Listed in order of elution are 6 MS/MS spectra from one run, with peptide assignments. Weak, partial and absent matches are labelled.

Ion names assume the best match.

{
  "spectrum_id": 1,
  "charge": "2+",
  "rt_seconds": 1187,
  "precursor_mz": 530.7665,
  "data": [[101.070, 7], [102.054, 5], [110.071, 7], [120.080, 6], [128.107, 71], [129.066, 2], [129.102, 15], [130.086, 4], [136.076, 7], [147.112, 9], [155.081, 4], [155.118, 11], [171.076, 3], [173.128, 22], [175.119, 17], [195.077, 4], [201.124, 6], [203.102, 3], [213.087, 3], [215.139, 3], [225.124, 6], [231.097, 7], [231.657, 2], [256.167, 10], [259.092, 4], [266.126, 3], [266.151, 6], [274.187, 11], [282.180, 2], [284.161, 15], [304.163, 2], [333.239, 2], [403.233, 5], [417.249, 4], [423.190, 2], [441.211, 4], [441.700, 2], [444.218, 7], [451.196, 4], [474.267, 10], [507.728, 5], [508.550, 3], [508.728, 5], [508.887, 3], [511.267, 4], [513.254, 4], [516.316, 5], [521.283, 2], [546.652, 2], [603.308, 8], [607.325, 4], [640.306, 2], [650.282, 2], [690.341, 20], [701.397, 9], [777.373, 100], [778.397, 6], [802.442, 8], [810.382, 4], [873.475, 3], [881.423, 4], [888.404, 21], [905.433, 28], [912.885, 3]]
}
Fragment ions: y(1) = 175.119, y(2) = 274.187, y(3) = 403.233, y(4) = 474.267, y(5) = 603.308, y(6) = 690.341, y(7) = 777.373, y(8) = 905.433, b(2) = 284.161, y(8)-NH3 = 888.404, y(8)-H2O^2 = 444.218, b(2)-H2O = 266.151, a(1) = 128.107, a(2) = 256.167, immonium Q = 101.070, immonium E = 102.054
First choice: [+42.0106]-LQSSEAEVR [99%]
Molecular formula: C43H73N13O18; Protein: Ribosome-binding protein 1 (RRBP1, Q9P2E9); Precursor neutral mass: 1059.518 Da

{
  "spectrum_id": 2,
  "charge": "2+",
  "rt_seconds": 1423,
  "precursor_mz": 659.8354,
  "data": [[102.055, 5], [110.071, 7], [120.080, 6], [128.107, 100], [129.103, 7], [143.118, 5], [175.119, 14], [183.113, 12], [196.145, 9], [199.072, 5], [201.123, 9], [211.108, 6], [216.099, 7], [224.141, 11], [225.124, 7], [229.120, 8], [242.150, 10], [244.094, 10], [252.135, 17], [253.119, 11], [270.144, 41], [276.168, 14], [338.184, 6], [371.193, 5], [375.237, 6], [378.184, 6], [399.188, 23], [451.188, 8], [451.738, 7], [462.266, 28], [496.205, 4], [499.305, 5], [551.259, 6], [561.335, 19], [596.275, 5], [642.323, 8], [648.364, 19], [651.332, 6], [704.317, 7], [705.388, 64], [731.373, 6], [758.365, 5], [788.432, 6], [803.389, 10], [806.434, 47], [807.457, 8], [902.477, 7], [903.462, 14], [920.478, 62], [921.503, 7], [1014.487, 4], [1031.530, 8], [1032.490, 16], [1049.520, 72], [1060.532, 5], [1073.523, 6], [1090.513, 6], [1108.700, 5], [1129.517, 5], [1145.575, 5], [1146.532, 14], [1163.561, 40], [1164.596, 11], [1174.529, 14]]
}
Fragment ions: y(1) = 175.119, y(2) = 276.168, y(3) = 375.237, y(4) = 462.266, y(5) = 561.335, y(6) = 648.364, y(7) = 705.388, y(8) = 806.434, y(9) = 920.478, y(10) = 1049.520, y(11) = 1163.561, b(2) = 270.144, b(3) = 399.188, y(8)-H2O = 788.432, y(9)-H2O = 902.477, y(9)-NH3 = 903.462, y(9)-H2O^2 = 451.738, y(10)-NH3 = 1032.490, y(11)-NH3 = 1146.532, b(2)-H2O = 252.135, b(2)-NH3 = 253.119, b(4)-NH3 = 496.205, a(1) = 128.107, a(2) = 242.150, a(3) = 371.193, VT-H2O internal = 183.113, VT internal = 201.123, NT internal = 216.099, NE internal = 244.094, immonium E = 102.055
First choice: [+42.0106]-INENTGSVSVTR [99%]
Molecular formula: C53H91N17O22; Protein: Cadherin-13 (CDH13, P55290); Precursor neutral mass: 1317.656 Da

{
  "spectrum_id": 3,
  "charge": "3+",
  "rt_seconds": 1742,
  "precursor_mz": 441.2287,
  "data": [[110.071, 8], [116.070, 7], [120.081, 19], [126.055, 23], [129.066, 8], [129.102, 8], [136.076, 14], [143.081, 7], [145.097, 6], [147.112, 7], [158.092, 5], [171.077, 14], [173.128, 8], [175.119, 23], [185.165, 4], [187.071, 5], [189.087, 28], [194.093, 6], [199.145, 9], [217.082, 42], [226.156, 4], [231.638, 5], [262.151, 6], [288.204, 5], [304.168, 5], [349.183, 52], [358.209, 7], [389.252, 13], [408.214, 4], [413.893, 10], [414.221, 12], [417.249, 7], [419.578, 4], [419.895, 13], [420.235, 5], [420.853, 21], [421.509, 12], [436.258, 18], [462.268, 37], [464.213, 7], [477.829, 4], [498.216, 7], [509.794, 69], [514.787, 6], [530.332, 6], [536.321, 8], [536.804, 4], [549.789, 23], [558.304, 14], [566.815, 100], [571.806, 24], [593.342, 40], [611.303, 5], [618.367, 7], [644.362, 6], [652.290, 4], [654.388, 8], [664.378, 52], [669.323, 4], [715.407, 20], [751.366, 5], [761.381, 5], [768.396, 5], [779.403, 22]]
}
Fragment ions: y(1) = 175.119, y(2) = 262.151, y(3) = 349.183, y(4) = 462.268, y(4)^2 = 231.638, y(7) = 715.407, y(7)^2 = 358.209, y(8)^2 = 436.258, y(9)^2 = 509.794, y(10)^2 = 566.815, y(1)-NH3 = 158.092, y(10)-NH3^2 = 558.304, parent-CH4SO^3 = 419.895, immonium F = 120.081
First choice: [+42.0106]-M[+15.9949]NFRPGVLSSR [99%]
Molecular formula: C56H92N18O17S; Protein: Inter-alpha-trypsin inhibitor heavy chain H4 (ITIH4, Q14624); Precursor neutral mass: 1320.664 Da

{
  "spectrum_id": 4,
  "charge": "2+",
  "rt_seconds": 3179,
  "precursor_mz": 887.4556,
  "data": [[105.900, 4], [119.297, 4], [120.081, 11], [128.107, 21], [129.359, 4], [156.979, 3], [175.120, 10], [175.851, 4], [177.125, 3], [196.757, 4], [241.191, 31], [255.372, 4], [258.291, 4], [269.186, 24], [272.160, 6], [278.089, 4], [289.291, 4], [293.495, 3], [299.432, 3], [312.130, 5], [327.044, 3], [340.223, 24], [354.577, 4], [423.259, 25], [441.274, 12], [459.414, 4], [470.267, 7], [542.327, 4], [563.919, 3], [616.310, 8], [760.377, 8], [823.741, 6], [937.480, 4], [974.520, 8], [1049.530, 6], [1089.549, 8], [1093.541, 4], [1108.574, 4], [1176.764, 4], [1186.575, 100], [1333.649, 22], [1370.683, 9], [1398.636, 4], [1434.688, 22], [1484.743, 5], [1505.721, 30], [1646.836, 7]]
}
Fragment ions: y(1) = 175.120, y(6) = 760.377, y(10) = 1186.575, y(11) = 1333.649, y(12) = 1434.688, y(13) = 1505.721, b(2) = 269.186, b(3) = 340.223, b(4) = 441.274, b(4)-H2O = 423.259, a(1) = 128.107, a(2) = 241.191, immonium F = 120.081
First choice: [+42.0106]-LIATFPDTLTYSAYR [90%]
Molecular formula: C83H124N18O25; Protein: Integrin alpha-6 (ITGA6, P23229); Precursor neutral mass: 1772.897 Da

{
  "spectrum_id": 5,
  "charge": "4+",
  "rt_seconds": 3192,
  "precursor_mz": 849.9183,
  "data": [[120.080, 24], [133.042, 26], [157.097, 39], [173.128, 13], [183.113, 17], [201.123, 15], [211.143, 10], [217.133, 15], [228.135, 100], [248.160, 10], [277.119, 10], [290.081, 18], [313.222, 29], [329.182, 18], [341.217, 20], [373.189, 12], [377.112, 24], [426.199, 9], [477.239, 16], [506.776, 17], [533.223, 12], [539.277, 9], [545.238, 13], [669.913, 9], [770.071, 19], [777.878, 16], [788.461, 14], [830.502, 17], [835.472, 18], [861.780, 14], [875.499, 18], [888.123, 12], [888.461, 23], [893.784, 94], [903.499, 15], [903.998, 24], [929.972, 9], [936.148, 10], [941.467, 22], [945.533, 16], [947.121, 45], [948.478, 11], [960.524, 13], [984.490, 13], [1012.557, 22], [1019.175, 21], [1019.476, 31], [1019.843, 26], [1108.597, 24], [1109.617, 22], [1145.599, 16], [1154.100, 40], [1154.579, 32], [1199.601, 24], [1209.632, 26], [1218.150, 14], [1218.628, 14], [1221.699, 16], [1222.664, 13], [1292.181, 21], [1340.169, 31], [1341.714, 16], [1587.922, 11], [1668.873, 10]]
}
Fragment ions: y(2) = 248.160, y(7) = 788.461, y(8) = 875.499, y(9) = 1012.557, y(9)^2 = 506.776, y(16) = 1668.873, y(22)^2 = 1154.100, y(25)^2 = 1340.169, y(25)^3 = 893.784, y(26)^3 = 947.121, b(2) = 157.097, b(3) = 228.135, b(4) = 341.217, y(6)-H2O^2 = 329.182, y(10)-NH3 = 1108.597, b(6)-H2O = 539.277, a(4) = 313.222, PFQ internal = 373.189, SEC[+57.0215] internal = 377.112, PFQGD internal = 545.238, immonium F = 120.080, immonium C(cam) = 133.042
First choice: VGALSEC[+57.0215]PFQGDESIHSAVTNALHSILGEQTK picked at isotope +1 [80%]; or VGALSEC[+57.0215]PFQGDESIHSAVTN[+0.9840]ALHSILGEQTK [5%]
Either deamidation, or the instrument picked a heavier isotope.
Protein: Thrombospondin-3 (THBS3, P49746); Precursor neutral mass: 3395.644 Da (M+1 peak)

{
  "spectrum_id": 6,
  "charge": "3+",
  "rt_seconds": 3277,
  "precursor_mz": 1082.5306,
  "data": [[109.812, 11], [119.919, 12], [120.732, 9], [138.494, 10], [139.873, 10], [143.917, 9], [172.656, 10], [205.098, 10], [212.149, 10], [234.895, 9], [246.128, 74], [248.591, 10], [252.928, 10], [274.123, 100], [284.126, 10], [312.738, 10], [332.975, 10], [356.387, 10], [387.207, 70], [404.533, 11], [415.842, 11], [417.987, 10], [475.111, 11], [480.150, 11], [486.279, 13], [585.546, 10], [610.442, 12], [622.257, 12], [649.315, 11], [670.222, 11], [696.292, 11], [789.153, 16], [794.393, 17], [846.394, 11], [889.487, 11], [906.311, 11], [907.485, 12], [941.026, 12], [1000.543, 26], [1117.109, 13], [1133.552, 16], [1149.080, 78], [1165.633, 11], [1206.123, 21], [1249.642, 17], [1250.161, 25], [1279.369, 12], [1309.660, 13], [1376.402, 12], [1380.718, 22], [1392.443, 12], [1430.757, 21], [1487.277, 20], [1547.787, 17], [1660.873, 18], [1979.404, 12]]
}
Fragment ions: y(11) = 1309.660, y(13) = 1547.787, y(14) = 1660.873, y(20)^2 = 1149.080, y(21)^2 = 1206.123, y(22)^2 = 1249.642, b(2) = 274.123, b(3) = 387.207, b(4) = 486.279, a(2) = 246.128
First choice: C[+57.0215]LIVDFSNPEAPLEIHTAM[+15.9949]LALDQFQEK [60%]
Precursor neutral mass: 3244.570 Da

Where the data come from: Source organism: Homo sapiens. Protein digestion was performed with trypsin. Dissociation method: HCD.